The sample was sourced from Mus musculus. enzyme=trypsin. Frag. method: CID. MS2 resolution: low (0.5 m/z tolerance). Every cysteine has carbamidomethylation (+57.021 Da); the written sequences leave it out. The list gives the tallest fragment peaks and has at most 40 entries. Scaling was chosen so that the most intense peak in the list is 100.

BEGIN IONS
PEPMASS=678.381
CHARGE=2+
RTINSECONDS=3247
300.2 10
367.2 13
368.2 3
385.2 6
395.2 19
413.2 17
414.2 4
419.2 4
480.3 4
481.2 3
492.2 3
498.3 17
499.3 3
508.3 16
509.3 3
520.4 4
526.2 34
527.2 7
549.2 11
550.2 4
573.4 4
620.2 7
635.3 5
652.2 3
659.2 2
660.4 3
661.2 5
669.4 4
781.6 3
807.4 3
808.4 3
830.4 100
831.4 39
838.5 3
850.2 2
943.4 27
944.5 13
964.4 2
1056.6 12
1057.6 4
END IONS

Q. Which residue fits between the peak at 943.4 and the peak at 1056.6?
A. The gap amounts to 113.2; the matching residue is leucine or isoleucine (L/I) at residue mass 113.1.

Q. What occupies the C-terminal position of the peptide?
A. Arginine [R].

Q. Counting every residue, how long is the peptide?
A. It has 13 residues.

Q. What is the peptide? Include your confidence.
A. EGLILPIAGSTER 99%

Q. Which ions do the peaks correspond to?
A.
b3	300.2
y7 2+	367.2
a4	385.2
b4-H2O	395.2
b4	413.2
b4 M+1	414.2
y4	492.2
a5	498.3
b5-H2O	508.3
b5-H2O M+1	509.3
b5	526.2
b5 M+1	527.2
y5	549.2
y5 M+1	550.2
y6	620.2
parent-H2O 2+	669.4
b8	807.4
y8	830.4
y8 M+1	831.4
y9	943.4
y9 M+1	944.5
y10	1056.6
y10 M+1	1057.6